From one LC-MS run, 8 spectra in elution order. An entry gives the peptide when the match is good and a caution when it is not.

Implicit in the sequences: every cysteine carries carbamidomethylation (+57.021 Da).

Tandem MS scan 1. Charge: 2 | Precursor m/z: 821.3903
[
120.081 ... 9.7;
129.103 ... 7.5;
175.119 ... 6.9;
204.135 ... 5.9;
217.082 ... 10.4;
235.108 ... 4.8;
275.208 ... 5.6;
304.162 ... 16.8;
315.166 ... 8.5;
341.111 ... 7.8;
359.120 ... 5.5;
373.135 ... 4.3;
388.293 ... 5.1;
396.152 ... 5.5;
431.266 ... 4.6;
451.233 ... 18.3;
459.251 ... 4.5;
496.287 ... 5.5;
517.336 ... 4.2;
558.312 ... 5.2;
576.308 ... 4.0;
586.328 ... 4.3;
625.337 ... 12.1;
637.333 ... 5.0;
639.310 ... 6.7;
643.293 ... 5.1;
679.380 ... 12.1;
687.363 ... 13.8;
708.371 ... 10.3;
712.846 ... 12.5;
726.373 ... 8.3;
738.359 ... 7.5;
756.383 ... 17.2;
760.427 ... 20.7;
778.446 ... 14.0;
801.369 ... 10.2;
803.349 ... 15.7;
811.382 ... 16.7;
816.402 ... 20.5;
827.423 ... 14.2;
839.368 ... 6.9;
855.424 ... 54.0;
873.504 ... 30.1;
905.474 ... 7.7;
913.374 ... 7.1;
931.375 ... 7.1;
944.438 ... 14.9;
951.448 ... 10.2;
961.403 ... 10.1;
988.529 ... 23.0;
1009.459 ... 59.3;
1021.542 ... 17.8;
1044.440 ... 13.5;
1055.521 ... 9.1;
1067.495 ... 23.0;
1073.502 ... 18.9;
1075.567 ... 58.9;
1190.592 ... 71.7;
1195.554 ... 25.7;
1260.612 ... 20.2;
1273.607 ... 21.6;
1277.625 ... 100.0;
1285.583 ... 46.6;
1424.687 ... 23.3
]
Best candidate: TDFSDSDLNEEIKK picked at isotope +1, secure
Modified residues: none
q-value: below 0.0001
Source protein: HEAT repeat-containing protein (BN1205_026320, B6KJ39)
Residues: 1191-1204
Annotation:
* 275.208 = y2
* 388.293 = y3
* 517.336 = y4
* 760.427 = y6
* 873.504 = y7
* 988.529 = y8
* 1075.567 = y9
* 1190.592 = y10
* 1277.625 = y11
* 639.310 = y11^2
* 1424.687 = y12
* 712.846 = y12^2
* 217.082 = b2
* 129.103 = y1-H2O
* 373.135 = internal NEE
* 120.081 = imm. F

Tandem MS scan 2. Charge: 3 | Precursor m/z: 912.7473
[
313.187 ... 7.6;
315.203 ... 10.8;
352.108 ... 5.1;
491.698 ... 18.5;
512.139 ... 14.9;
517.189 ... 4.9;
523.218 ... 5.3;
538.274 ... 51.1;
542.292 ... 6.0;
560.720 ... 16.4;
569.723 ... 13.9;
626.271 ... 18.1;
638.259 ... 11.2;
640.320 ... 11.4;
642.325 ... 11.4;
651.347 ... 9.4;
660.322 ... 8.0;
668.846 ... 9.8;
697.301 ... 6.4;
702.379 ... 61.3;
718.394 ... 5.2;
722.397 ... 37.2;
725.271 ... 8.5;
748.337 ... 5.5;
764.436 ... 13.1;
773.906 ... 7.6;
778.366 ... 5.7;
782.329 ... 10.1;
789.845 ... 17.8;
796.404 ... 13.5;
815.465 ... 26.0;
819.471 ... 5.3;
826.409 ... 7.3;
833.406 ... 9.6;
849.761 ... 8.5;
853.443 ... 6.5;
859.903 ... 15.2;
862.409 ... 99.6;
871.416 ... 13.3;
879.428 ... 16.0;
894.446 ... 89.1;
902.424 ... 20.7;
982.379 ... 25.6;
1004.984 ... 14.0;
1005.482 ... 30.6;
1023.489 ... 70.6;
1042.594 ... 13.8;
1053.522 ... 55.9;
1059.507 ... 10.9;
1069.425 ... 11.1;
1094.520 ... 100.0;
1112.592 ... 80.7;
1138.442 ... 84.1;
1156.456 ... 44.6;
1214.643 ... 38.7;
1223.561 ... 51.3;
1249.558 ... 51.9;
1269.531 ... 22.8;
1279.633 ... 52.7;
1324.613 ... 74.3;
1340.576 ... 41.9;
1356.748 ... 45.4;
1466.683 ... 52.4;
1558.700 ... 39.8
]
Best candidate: HGAGEADSGEASSLAATEAEGDALPHER picked at isotope +1, secure
Modified residues: none
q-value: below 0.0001
Source protein: Uncharacterized protein (BN1205_016680, B9Q5K3)
Residues: 223-250
Annotation:
* 538.274 = y4
* 651.347 = y5
* 722.397 = y6
* 894.446 = y8
* 1023.489 = y9
* 1094.520 = y10
* 1223.561 = y11
* 1324.613 = y12
* 1466.683 = y14
* 523.218 = b6
* 638.259 = b7
* 725.271 = b8
* 982.379 = b11
* 491.698 = b11^2
* 1069.425 = b12
* 1156.456 = b13
* 1269.531 = b14
* 1340.576 = b15
* 1005.482 = y9-H2O
* 1138.442 = b13-H2O
* 569.723 = b13-H2O^2
* 626.271 = b14-H2O^2
* 697.301 = b16-H2O^2

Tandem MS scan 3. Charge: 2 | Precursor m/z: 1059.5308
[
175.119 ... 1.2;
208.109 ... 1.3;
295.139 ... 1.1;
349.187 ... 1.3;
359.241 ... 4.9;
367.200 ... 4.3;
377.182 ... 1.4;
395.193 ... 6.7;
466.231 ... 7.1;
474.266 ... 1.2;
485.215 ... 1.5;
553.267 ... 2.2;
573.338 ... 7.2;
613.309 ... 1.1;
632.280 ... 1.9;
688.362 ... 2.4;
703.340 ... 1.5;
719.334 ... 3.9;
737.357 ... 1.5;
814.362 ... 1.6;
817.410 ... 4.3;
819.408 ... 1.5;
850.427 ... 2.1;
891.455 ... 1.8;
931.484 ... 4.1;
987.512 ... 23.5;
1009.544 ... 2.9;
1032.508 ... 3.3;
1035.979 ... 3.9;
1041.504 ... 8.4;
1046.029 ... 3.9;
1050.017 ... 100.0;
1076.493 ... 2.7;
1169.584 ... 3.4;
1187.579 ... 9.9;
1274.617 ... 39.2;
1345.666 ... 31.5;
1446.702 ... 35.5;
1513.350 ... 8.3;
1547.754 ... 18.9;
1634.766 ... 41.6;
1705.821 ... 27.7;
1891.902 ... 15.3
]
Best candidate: QPSVASTTASEAGLEDVDAIR picked at isotope +1, secure
Modified residues: none
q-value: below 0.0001
Source protein: Inositol polyphosphate-related phosphatase domain-containing protein (BN1205_047245, A0A125YZF9)
Residues: 316-336
Annotation:
* 175.119 = y1
* 359.241 = y3
* 474.266 = y4
* 573.338 = y5
* 688.362 = y6
* 817.410 = y7
* 987.512 = y9
* 1187.579 = y11
* 1274.617 = y12
* 1345.666 = y13
* 1446.702 = y14
* 1547.754 = y15
* 1634.766 = y16
* 1705.821 = y17
* 1891.902 = y19
* 1169.584 = y11-H2O
* 208.109 = b2-H2O
* 295.139 = b3-H2O
* 395.193 = b4-NH3
* 466.231 = b5-NH3
* 553.267 = b6-NH3
* 1041.504 = b11-H2O
* 1050.017 = precursor-H2O^2

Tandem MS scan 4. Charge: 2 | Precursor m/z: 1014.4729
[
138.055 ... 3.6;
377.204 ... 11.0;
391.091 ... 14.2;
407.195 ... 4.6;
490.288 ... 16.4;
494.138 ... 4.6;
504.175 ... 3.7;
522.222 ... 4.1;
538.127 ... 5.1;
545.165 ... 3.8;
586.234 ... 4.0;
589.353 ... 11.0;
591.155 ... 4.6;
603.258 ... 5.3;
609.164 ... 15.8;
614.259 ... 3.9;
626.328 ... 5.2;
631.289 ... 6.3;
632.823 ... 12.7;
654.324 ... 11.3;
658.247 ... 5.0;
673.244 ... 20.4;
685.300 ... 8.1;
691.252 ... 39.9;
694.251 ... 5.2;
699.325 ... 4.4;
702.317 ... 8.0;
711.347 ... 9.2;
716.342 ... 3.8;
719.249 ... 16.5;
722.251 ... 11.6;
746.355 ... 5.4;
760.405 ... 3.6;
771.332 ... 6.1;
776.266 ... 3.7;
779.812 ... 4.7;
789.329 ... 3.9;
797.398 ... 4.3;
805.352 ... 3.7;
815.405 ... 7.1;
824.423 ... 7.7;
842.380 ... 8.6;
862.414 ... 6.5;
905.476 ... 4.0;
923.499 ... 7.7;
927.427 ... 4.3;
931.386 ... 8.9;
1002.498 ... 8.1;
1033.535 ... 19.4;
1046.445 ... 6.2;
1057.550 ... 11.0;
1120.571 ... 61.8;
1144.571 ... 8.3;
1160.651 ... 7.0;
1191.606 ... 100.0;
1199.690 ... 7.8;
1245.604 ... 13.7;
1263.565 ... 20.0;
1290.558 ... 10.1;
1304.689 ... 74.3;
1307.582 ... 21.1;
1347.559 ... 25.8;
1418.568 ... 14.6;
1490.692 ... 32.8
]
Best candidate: AM[Oxidation]CDDIIASGCNLVITEK picked at isotope +2, secure
Modified residues: oxidation on M2
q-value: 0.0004
Source protein: T-complex protein 1 subunit gamma (BN1205_043850, B9Q045)
Residues: 280-297
Annotation:
* 377.204 = y3
* 490.288 = y4
* 589.353 = y5
* 1033.535 = y9
* 1120.571 = y10
* 1191.606 = y11
* 1304.689 = y12
* 824.423 = y15^2
* 494.138 = b4
* 609.164 = b5
* 722.251 = b6
* 815.405 = y15-H2O^2
* 545.165 = b5-CH4SO
* 591.155 = b5-H2O
* 658.247 = b6-CH4SO
* 771.332 = b7-CH4SO
* 694.251 = a6
* 391.091 = internal CDD
* 504.175 = internal CDDI
* 538.127 = internal M[Oxidation]CDD

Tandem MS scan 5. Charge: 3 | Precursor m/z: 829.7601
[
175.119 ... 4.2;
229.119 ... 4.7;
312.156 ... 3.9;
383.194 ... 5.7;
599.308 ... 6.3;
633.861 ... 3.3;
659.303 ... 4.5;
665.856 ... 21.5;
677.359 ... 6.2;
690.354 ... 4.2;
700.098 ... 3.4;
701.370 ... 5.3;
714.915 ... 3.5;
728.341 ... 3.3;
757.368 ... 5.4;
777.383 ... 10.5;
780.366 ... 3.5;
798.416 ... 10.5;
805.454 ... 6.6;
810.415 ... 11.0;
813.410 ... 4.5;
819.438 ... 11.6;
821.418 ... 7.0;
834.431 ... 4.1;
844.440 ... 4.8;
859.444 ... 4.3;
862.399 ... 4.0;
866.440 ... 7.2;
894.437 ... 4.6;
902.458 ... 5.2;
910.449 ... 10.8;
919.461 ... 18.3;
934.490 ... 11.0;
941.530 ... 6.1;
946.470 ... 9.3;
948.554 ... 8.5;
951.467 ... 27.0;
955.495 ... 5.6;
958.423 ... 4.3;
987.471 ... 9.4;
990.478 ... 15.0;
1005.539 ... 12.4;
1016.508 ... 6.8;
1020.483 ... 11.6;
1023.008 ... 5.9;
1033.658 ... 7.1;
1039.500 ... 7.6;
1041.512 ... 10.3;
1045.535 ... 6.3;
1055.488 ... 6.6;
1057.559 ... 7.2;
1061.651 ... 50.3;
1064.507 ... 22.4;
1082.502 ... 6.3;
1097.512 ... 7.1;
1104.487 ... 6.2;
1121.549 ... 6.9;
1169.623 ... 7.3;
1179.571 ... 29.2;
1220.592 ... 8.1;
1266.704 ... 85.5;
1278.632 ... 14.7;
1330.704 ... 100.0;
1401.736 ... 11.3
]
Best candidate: IDLTAAGNAGSNAPLDAEKEM[Oxidation]LLR picked at isotope +1, favoured; else IDLTAAGN[Deamidated]AGSNAPLDAEKEM[Oxidation]LLR, outside chance
Either deamidation, or the instrument picked a heavier isotope.
Source protein: Ubiquitin carboxyl-terminal hydrolase (BN1205_095190, B9PJX3)
Residues: 325-348
Annotation (first sequence):
* 175.119 = y1
* 677.359 = y5
* 805.454 = y6
* 934.490 = y7
* 1005.539 = y8
* 1330.704 = y11
* 665.856 = y11^2
* 1401.736 = y12
* 701.370 = y12^2
* 951.467 = y18^2
* 229.119 = b2
* 1266.704 = y11-CH4SO
* 821.418 = y15-H2O^2
* 1064.507 = y21-NH3^2
* 810.415 = b9-NH3
* 866.440 = b10-H2O

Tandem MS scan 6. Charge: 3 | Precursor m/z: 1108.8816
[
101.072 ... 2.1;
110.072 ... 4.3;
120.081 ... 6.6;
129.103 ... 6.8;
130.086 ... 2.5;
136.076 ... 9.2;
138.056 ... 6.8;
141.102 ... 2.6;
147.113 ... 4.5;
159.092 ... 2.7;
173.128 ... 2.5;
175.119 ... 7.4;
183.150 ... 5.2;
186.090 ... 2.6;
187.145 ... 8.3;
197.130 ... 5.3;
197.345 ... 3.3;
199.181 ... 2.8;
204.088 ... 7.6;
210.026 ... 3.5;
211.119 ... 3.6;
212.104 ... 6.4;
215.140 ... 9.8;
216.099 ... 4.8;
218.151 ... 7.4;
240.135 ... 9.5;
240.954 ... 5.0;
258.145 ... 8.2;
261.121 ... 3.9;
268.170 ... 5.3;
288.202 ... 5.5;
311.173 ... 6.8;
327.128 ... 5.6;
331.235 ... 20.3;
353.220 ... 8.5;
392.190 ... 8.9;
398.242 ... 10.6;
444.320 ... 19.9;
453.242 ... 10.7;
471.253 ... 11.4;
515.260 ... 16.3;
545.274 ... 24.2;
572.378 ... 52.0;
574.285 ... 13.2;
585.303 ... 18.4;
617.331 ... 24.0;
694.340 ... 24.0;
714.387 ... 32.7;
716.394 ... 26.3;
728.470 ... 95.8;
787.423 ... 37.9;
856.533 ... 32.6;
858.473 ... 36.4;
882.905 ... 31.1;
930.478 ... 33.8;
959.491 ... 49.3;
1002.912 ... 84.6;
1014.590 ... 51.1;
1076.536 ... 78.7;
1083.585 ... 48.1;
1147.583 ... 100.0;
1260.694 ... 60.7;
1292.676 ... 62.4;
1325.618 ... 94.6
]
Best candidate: EKLAELYTEQSMMTYENEQFQGVGAILAK picked at isotope +3, probable
Modified residues: none
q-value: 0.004
Source protein: Nuclear transport factor 2 (BN1205_022200, B9PGA4)
Residues: 28-56
Annotation:
* 147.113 = y1
* 218.151 = y2
* 331.235 = y3
* 444.320 = y4
* 572.378 = y6
* 728.470 = y8
* 856.533 = y9
* 1260.694 = y12
* 258.145 = b2
* 129.103 = y1-H2O
* 130.086 = y1-NH3
* 240.135 = b2-H2O
* 353.220 = b3-H2O
* 101.072 = imm. Q
* 120.081 = imm. F
* 136.076 = imm. Y

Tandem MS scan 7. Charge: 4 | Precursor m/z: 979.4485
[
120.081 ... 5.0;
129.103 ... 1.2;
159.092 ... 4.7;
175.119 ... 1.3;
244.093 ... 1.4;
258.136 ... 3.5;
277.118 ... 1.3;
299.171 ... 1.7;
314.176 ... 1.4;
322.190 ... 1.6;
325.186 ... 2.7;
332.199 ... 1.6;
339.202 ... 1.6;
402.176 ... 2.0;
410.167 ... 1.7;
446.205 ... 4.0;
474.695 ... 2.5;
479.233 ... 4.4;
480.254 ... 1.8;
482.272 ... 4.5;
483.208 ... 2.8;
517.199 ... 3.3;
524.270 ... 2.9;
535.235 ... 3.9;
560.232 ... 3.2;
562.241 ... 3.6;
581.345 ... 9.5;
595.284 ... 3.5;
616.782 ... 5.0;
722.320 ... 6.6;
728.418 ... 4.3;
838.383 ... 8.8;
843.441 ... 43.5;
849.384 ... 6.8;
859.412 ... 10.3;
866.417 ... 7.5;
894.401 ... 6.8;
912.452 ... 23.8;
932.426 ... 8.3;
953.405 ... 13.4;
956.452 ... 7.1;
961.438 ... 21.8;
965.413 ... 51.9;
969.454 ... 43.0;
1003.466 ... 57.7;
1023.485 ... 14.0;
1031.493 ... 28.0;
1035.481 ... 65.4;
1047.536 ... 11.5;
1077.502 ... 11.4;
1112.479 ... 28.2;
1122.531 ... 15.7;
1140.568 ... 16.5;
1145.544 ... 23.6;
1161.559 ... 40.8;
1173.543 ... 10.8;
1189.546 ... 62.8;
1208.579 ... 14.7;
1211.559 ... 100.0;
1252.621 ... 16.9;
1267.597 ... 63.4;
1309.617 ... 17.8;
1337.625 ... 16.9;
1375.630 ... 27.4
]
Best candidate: RVPEVFDCWFESGSM[Oxidation]PYGQIHYPFENAETFEK picked at isotope +2, probable
Modified residues: oxidation on M15
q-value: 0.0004
Annotation:
* 524.270 = y4
* 838.383 = y7
* 1211.559 = y10
* 1035.481 = y17^2
* 482.272 = b4
* 581.345 = b5
* 728.418 = b6
* 843.441 = b7
* 1003.466 = b8
* 1189.546 = b9
* 595.284 = b9^2
* 129.103 = y1-H2O
* 299.171 = internal GQI
* 446.205 = internal PYGQ
* 120.081 = imm. F
* 159.092 = imm. W

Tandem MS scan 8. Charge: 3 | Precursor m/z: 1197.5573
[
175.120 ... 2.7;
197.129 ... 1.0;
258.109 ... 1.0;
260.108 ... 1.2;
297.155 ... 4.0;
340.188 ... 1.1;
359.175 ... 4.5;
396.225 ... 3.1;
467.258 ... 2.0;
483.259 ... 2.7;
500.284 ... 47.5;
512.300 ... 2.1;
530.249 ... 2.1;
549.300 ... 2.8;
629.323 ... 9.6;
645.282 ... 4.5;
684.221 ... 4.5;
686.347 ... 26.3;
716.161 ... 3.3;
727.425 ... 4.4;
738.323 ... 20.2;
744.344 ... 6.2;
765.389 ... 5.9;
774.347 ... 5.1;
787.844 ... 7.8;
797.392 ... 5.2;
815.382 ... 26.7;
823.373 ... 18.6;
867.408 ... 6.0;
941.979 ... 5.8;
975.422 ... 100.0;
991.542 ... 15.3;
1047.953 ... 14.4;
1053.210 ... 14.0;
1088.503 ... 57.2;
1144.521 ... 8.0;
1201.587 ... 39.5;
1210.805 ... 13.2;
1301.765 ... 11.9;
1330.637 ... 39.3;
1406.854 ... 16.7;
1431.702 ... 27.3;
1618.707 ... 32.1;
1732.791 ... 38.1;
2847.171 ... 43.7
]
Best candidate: VMQIDTDGKDDQEVALVDDATELICEGEPLDR picked at isotope +1, probable
Modified residues: only the fixed ones
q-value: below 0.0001
Source protein: Cell division protein 48, putative (BN1205_058910, V5B144)
Residues: 412-443
Annotation:
* 175.120 = y1
* 500.284 = y4
* 629.323 = y5
* 686.347 = y6
* 815.382 = y7
* 975.422 = y8
* 1088.503 = y9
* 1201.587 = y10
* 1330.637 = y11
* 1431.702 = y12
* 1732.791 = y15
* 359.175 = b3
* 738.323 = b13^2
* 787.844 = b14^2
* 823.373 = b15^2
* 483.259 = y4-NH3
* 797.392 = y7-H2O
* 258.109 = internal QE
* 260.108 = internal MQ
* 340.188 = internal EPL

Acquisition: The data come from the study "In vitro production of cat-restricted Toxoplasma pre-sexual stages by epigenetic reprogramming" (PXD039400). The study's record names Homo sapiens and Toxoplasma gondii RH. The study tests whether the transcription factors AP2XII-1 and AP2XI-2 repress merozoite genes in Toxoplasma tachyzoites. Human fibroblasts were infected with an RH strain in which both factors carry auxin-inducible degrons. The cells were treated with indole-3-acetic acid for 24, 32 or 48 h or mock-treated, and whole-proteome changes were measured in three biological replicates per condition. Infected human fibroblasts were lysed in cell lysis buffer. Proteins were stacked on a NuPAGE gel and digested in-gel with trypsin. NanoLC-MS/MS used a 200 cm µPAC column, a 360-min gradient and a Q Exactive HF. The sample: strain: RH AP2XII-1 mAID / AP2XI-2 mAID; material: infected human foreskin fibroblast cells; genotype: AP2XII-1 and AP2XI-2 conditional double knockdown (auxin-inducible degron); treatment: indole-3-acetic acid (AP2 depletion); time: 48 h; medium: DMEM with 10% fetal bovine serum. Proteins were cut into peptides with trypsin. Measurements were performed with Q Exactive HF as the instrument.